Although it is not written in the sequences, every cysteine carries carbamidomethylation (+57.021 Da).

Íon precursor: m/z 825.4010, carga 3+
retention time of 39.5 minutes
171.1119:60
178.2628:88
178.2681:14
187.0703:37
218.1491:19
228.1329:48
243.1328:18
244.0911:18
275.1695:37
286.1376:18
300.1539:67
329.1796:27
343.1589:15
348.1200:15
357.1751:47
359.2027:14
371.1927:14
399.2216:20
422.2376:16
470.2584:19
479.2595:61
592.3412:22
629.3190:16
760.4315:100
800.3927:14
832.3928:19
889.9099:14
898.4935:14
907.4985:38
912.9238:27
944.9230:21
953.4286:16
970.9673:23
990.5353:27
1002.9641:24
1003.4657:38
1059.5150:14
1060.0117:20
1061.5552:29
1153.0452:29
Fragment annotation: b2 = 171.1119 | internal-GE = 187.0703 | y2 = 218.1491 | b3 = 228.1329 | internal-EI = 243.1328 | internal-QD = 244.0911 | y3 = 275.1695 | internal-VGE = 286.1376 | internal-GEI = 300.1539 | a4 = 329.1796 | internal-VQD = 343.1589 | b4 = 357.1751 | internal-VGEI = 399.2216 | y4 = 422.2376 | b5 = 470.2584 | y5 = 479.2595 | y6 = 592.3412 | y8 = 760.4315 | y9 = 907.4985 | y17-NH3^2 = 944.9230 | y17^2 = 953.4286 | y18-CH4SO^2 = 970.9673 | y10-CH4SO = 990.5353 | y18^2 = 1002.9641 | y18^2 iso1 = 1003.4657 | y19^2 = 1059.5150 | y19^2 iso1 = 1060.0117
Best hit: AVGEIVQDYDSDKM[+15.9949]FPALGFGAK, 0.99
PTMs: oxidation on M14
Formula: C111H168N26O36S
Calculated mass: 2473.1835 Da
Mass error: -1.0 ppm
Taxon: Homo sapiens
Order not shown by the fragments: A1-V2, Q7-M14, P16-A17, A22-K23

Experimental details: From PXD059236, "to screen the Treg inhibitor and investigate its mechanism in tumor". The sample comes from Homo sapiens. 293T-RUNX1-Clu-Myc cells pretreated with MG132 (5 µM, 1 h), then Lac for 6 h; anti-RUNX1 or IgG immunoprecipitation, SDS-PAGE with silver staining, gel strips cut into 2 mm slices, in-gel digestion; Orbitrap Fusion Lumos LC-MS/MS. Recorded for this sample: strain: HEK293T expressing RUNX1-Clu-Myc; genotype: overexpression of RUNX1-Clu-Myc; treatment: MG132 then Lanatoside C; dose: MG132 5 µM; time: MG132 1 h, then Lanatoside C 6 h. Proteolysis was carried out with trypsin. The fragmentation method was HCD, and the measurements were made on Orbitrap Fusion Lumos.